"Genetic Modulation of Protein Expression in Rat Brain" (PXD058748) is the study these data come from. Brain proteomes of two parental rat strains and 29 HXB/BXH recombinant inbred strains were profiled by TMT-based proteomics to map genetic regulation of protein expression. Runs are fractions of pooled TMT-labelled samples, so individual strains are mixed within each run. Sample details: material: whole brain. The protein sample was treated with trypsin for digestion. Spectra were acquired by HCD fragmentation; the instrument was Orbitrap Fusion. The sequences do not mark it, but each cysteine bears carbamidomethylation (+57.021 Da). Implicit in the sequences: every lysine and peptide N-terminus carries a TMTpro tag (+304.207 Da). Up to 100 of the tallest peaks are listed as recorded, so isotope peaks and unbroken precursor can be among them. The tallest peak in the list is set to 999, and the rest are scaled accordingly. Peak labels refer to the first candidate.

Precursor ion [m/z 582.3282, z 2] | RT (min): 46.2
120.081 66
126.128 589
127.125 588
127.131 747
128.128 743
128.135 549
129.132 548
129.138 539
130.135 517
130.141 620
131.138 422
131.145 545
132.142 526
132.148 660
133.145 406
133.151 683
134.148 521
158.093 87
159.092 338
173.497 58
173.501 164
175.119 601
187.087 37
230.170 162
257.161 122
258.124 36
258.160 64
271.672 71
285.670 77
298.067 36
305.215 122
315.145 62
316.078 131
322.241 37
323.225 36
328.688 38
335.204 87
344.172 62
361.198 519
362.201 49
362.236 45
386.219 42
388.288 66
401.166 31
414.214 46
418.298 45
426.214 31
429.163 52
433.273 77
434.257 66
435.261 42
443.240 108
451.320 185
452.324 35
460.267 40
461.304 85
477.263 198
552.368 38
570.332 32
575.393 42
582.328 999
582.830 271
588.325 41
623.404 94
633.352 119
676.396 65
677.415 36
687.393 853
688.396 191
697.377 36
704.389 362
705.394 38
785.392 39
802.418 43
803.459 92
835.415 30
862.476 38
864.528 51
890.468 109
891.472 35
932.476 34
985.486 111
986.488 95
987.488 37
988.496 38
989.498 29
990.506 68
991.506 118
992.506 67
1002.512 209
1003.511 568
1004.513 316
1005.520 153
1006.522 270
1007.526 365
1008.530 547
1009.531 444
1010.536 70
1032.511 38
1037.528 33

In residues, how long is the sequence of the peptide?
Residues: 8.

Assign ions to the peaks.
reporter: 126.128
reporter: 127.125
reporter: 127.131
reporter: 128.128
reporter: 128.135
reporter: 129.132
reporter: 129.138
reporter: 130.135
reporter: 130.141
reporter: 131.138
reporter: 131.145
reporter: 132.142
reporter: 132.148
reporter: 133.145
reporter: 133.151
reporter: 134.148
y1-NH3: 158.093
immonium W: 159.092
y1: 175.119
y2-NH3: 257.161
intact tag: 305.215
int. GAW: 315.145
b1: 362.236
int. VGAW: 414.214
y3-NH3: 443.240
y3: 460.267
b2: 477.263
precursor^2: 582.328
precursor^2 13C: 582.830
y5: 588.325
b4: 633.352
a5: 676.396
y6: 687.393
y6 13C: 688.396
b5: 704.389
b5 13C: 705.394
y7-NH3: 785.392
y7: 802.418
a6: 862.476
b6: 890.468
b6 13C: 891.472

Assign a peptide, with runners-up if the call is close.
GDVGAWVR 98%

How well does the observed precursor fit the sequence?
From the calculated m/z, 582.3282, an error of -0.1 ppm follows.

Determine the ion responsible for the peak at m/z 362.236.
The annotation at m/z 362.236 is b1, which stands for the first residue (G), charge 1+.

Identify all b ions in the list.
b1, b2, b4, b5 and b6.

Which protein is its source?
Tubulin-specific chaperone D (Tbcd, A0A8I5ZJB6), residues 867 to 874 (not unique: other genes encoding it, 1).